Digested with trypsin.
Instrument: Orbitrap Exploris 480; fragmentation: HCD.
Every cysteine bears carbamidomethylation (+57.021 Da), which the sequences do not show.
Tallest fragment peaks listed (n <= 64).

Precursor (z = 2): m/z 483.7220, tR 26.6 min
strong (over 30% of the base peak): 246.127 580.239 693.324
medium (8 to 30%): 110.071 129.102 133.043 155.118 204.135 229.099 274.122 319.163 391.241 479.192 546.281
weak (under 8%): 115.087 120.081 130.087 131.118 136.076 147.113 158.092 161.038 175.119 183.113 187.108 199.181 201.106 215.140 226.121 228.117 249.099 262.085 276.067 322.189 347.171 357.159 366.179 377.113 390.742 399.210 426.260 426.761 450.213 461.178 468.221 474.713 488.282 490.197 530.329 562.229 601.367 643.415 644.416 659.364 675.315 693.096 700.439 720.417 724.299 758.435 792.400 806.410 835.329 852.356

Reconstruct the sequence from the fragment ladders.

The precursor at m/z 483.7220 with charge 2+ has a neutral mass of 965.429 Da.

y series | from C-terminus | start H2O + H+ (19.018):
y1 147.113: +128.095 = K
y2 204.135: +57.022 = G
y3 319.163: +115.028 = D
y4 479.192: +160.029 = C(+57.02)
y5 580.239: +101.047 = T
y6 693.324: +113.085 = L/I
y7 806.410: +113.086 = L/I
Remaining mass between the last y ion and MH+: 160.03 = C(+57.02)

For the matched peptide, CIITCDGK, the calculated mass is 965.431 Da. Note that the steps do not separate L from I.

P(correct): 0.99
Fragment annotation: 246.127 [a2]; 693.324 [y6]; 580.239 [y5]; 274.122 [b2]; 133.043 [a1]; 204.135 [y2]; 479.192 [y4]; 129.102 [y1-H2O]; 319.163 [y3]; 147.113 [y1]; 806.410 [y7]; 675.315 [y6-H2O]; 130.087 [y1-NH3]; 490.197 [internal ITCD]; 215.140 [internal IT]; 377.113 [internal TCD]; 562.229 [y5-H2O]; 474.713 [precursor-H2O++]; 276.067 [internal CD]; 461.178 [y4-H2O]; 187.108 [y2-NH3]; 262.085 [internal TC]